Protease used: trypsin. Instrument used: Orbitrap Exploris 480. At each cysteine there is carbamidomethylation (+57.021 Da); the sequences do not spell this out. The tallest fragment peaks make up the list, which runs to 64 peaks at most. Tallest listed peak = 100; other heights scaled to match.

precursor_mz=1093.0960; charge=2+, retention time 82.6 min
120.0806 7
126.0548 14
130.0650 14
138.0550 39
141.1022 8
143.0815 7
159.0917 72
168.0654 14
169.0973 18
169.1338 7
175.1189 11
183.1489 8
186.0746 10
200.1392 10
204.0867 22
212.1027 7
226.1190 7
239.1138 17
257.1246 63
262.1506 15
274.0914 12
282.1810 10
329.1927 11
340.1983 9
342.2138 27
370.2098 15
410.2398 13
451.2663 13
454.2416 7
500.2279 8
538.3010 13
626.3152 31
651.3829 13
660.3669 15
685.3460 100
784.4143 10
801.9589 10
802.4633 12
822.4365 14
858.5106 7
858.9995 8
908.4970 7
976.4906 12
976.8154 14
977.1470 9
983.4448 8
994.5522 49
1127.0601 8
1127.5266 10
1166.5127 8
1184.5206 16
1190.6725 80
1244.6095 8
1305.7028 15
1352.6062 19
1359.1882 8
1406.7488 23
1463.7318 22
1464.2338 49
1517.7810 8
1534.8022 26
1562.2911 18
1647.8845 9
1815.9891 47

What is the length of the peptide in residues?
21 residues.

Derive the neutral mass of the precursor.
2184.177 Da, the result of (m/z minus 1.00728) times 2.

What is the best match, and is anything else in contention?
{"AANIPAIQTDPVPLVPVCPGR": "confident"}

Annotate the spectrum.
175.12 → y1
329.19 → y3
685.35 → y6
784.41 → y7
994.55 → y9
1190.67 → y11
1305.70 → y12
1406.75 → y13
1534.80 → y14
1647.88 → y15
1815.99 → y17
908.50 → y17^2+
143.08 → b2
257.12 → b3
370.21 → b4
538.30 → b6
651.38 → b7
1517.78 → y14-NH3
239.11 → b3-H2O
342.21 → a4
141.10 → internal-PA-CO
169.10 → internal-PA
282.18 → internal-IPA
410.24 → internal-PAIQ
626.32 → internal-PAIQTD